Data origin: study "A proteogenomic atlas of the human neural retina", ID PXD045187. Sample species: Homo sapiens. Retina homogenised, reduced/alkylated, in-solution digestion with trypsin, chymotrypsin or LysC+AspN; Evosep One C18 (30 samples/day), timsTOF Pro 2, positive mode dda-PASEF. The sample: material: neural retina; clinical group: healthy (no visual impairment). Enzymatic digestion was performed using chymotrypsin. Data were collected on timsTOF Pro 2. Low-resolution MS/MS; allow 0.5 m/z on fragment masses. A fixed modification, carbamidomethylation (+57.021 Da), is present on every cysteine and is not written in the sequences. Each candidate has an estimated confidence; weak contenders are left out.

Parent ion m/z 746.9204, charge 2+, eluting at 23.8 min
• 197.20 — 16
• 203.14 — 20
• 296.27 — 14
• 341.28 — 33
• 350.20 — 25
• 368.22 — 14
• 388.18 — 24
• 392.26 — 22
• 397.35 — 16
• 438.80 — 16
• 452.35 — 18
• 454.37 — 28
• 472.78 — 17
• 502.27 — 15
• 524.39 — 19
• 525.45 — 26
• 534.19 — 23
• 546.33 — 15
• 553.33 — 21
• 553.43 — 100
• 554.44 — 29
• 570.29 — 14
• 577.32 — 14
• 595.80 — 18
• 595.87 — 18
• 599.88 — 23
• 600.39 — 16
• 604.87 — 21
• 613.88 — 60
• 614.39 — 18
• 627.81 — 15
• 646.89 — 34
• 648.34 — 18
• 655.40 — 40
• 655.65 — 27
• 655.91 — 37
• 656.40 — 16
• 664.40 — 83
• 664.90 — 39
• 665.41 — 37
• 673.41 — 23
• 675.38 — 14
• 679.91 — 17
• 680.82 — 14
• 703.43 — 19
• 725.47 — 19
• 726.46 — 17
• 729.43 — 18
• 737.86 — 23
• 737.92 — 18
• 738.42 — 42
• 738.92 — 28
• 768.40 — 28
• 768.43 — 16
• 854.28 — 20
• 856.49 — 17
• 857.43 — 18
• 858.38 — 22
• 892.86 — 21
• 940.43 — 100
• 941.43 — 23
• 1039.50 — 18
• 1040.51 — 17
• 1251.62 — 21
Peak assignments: 341.28 is b3 | 350.20 is y3-H2O | 368.22 is y3 | 454.37 is b4 | 525.45 is a5 | 553.33 is y5 | 553.43 is b5 | 554.44 is b5 isotope | 613.88 is b13^2 | 664.40 is b14^2 | 725.47 is b7 | 737.86 is parent-H2O^2 | 768.40 is y8 | 940.43 is y10 | 941.43 is y10 isotope | 1039.50 is y11 | 1251.62 is y13
Possible identities:
  KLVLVGDGGTGKTTF (prob. 99%)
Modified residues: none; Monoisotopic mass: 1491.8297 Da; Precursor error: -2.3 ppm; Bond coverage: 9 of 14; From protein: GTP-binding nuclear protein Ran (RAN, P62826); Species: Homo sapiens